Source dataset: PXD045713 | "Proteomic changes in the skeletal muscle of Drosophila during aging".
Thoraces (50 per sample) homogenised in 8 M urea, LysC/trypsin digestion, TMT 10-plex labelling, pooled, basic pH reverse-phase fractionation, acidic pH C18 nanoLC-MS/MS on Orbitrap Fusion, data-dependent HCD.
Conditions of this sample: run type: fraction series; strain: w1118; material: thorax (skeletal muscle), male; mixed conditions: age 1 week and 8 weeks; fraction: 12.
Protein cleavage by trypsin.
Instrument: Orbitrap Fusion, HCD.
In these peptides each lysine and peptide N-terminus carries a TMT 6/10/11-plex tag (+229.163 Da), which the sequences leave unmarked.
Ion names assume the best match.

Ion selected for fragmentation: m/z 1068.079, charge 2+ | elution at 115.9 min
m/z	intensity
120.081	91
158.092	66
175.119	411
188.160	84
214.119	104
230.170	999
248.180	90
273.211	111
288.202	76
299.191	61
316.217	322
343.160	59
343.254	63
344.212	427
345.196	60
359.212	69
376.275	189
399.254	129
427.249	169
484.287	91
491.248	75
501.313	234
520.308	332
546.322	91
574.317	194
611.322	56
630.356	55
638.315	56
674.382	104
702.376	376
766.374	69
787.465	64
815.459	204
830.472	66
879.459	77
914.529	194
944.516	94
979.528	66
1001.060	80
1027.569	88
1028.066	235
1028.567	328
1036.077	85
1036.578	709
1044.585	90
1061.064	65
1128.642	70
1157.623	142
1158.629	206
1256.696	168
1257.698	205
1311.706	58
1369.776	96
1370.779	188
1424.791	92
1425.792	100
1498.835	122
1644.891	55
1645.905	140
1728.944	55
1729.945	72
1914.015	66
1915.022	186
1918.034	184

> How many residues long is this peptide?
16 amino acid residues.

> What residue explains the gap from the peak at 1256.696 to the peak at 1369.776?
Delta = 113.080; match: leucine or isoleucine (L/I) (residue mass 113.084).

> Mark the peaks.
175.119 -> y1 +R; 288.202 -> y2 +I; 501.313 -> y4 +NV; 630.356 -> y5 +E; 830.472 -> y7 +SL; 944.516 -> y8 +N; 1157.623 -> y10 +NV; 1256.696 -> y11 +V; 1369.776 -> y12 +L; 1644.891 -> y14 +FQ; 344.212 -> b1 +N; 491.248 -> b2 +M(ox); 638.315 -> b3 +F; 766.374 -> b4 +Q; 879.459 -> b5 +L; 158.092 -> y1-NH3; 484.287 -> y4-NH3; 427.249 -> b2-CH4SO; 574.317 -> b3-CH4SO; 702.376 -> b4-CH4SO; 815.459 -> b5-CH4SO; 914.529 -> b6-CH4SO; 1028.567 -> b7-CH4SO; 316.217 -> a1; 1036.077 -> precursor-CH4SO++; 343.160 -> int ENV; 120.081 -> F immonium; 230.170 -> cleaved tag; 1257.698 -> y11 isotope

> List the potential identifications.
NM(ox)FQLVNVNSLENVIR - very strong

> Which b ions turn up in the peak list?
b1, b2, b3, b4 and b5.

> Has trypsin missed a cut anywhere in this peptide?
No, none.

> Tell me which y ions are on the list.
y1, y2, y4, y5, y7, y8, y10, y11, y12 and y14.